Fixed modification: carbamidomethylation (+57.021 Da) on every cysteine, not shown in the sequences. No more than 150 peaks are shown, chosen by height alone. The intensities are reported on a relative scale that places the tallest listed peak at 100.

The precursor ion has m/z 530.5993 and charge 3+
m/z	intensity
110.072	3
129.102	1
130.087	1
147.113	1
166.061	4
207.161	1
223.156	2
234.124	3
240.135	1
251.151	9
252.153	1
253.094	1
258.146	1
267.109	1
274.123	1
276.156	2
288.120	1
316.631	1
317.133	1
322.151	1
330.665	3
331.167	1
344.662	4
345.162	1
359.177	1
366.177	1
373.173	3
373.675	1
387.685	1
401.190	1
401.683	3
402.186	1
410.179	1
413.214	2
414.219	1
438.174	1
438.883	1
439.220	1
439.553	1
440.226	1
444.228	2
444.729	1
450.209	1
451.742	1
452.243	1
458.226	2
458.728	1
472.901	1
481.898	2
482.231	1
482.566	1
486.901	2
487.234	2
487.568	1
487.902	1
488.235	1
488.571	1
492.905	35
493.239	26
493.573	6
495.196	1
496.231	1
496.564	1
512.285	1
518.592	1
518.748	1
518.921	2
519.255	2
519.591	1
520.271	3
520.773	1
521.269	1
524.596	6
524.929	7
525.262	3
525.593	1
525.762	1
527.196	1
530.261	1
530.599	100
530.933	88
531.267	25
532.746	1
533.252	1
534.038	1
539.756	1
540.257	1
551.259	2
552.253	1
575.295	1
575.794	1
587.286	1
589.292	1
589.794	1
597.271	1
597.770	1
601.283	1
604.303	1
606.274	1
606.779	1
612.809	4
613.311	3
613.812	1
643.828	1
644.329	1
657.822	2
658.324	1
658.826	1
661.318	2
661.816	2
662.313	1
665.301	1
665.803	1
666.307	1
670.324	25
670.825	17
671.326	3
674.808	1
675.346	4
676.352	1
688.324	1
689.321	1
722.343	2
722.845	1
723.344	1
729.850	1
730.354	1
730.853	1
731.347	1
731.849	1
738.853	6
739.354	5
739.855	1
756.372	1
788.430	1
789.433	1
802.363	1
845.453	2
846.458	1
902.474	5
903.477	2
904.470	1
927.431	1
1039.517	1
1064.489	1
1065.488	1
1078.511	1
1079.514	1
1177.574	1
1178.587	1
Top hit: IHDGQHGGIYVHEK (near certain, 99%)
Chemical formula: C70H104N22O21 | Calculated monoisotopic mass: 1588.7746 Da | Precursor error: +0.9 ppm | Share of listed intensity explained: 90% | Bond coverage: 12 of 13 | Order not shown by the fragments: G4-Q5
Ion assignments:
147.113 → y1
276.156 → y2
413.214 → y3
512.285 → y4
675.346 → y5
788.430 → y6
845.453 → y7
902.474 → y8
451.742 → y8(2+)
520.271 → y9(2+)
612.809 → y11(2+)
670.324 → y12(2+)
738.853 → y13(2+)
492.905 → y13(3+)
251.151 → b2
366.177 → b3
551.259 → b5
344.662 → b6(2+)
373.173 → b7(2+)
802.363 → b8
401.683 → b8(2+)
458.226 → b9(2+)
1078.511 → b10
539.756 → b10(2+)
1177.574 → b11
589.292 → b11(2+)
657.822 → b12(2+)
722.343 → b13(2+)
129.102 → y1-18
130.087 → y1-17
258.146 → y2-18
575.295 → y10-18(2+)
604.303 → y11-17(2+)
661.318 → y12-18(2+)
729.850 → y13-18(2+)
223.156 → a2
524.596 → prec-18(3+)
524.929 → prec-17(3+)
530.599 → prec(3+)
253.094 → internal HD
267.109 → internal HE
438.174 → internal HDGQ
110.072 → immonium H
252.153 → b2+i
345.162 → b6(2+)+i
373.675 → b7(2+)+i
402.186 → b8(2+)+i
414.219 → y3+i
452.243 → y8(2+)+i
458.728 → b9(2+)+i
493.239 → y13(3+)+i
493.573 → y13(3+)+2i
520.773 → y9(2+)+i
525.262 → prec-17(3+)+i
525.593 → prec-17(3+)+2i
530.933 → prec(3+)+i
531.267 → prec(3+)+2i
540.257 → b10(2+)+i
575.794 → y10-18(2+)+i
589.794 → b11(2+)+i
613.311 → y11(2+)+i
613.812 → y11(2+)+2i
658.324 → b12(2+)+i
658.826 → b12(2+)+2i
661.816 → y12-18(2+)+i
662.313 → y12-18(2+)+2i
670.825 → y12(2+)+i
671.326 → y12(2+)+2i
676.352 → y5+i
722.845 → b13(2+)+i
723.344 → b13(2+)+2i
730.354 → y13-18(2+)+i
730.853 → y13-18(2+)+2i
739.354 → y13(2+)+i
739.855 → y13(2+)+2i
789.433 → y6+i
846.458 → y7+i
903.477 → y8+i
1079.514 → b10+i
1178.587 → b11+i

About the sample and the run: The sample: run type: standard. The fragmentation method was HCD. The sample consists of synthetic peptides.